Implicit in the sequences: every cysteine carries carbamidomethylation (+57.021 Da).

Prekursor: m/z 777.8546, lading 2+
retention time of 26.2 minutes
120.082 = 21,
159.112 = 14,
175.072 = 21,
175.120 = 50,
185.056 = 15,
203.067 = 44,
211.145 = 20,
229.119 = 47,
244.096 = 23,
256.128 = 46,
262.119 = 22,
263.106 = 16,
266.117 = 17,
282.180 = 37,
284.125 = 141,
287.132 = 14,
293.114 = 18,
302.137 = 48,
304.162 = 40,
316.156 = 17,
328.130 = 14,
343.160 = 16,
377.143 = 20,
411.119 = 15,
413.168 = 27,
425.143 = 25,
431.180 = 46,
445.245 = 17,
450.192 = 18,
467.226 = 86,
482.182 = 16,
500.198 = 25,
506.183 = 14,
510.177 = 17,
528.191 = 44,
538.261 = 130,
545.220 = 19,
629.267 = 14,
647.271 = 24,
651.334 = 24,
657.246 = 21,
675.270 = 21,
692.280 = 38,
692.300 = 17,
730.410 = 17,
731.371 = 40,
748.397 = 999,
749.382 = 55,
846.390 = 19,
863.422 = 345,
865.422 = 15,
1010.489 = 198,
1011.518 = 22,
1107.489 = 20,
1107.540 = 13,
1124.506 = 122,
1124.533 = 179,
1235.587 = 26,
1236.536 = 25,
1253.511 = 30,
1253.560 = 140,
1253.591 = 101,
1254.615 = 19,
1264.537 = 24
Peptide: DSVENFDPIAYER (0.99)
Formula: C68H99N17O25; Explained intensity: 79%; Backbone bonds with an ion: 11 of 12; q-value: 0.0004; Source protein: 3-oxoacyl-[acyl-carrier-protein] reductase (TASK_LOCUS6269, A0A0R3W7K9); Position in protein: 126-138; Observed mass: 1553.695 Da
Peak labels: 175.120 -> y1, 304.162 -> y2, 467.226 -> y3, 538.261 -> y4, 651.334 -> y5, 748.397 -> y6, 863.422 -> y7, 1010.489 -> y8, 1124.533 -> y9, 1253.591 -> y10, 203.067 -> b2, 302.137 -> b3, 431.180 -> b4, 545.220 -> b5, 692.280 -> b6, 287.132 -> y2-17, 450.192 -> y3-17, 731.371 -> y6-17, 846.390 -> y7-17, 1107.489 -> y9-17, 1235.587 -> y10-18, 1236.536 -> y10-17, 185.056 -> b2-18, 284.125 -> b3-18, 413.168 -> b4-18, 528.191 -> b5-17, 675.270 -> b6-17, 175.072 -> a2, 211.145 -> int(PI), 229.119 -> int(VE), 262.119 -> int(NF), 282.180 -> int(PIA), 293.114 -> int(YE), 343.160 -> int(VEN), 377.143 -> int(NFD), 445.245 -> int(PIAY), 120.082 -> F immonium

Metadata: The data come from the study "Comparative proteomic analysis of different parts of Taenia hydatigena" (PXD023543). Sampled organism(s): Taenia hydatigena. Protein digestion was performed with trypsin. What were the spectra measured on? TripleTOF 5600.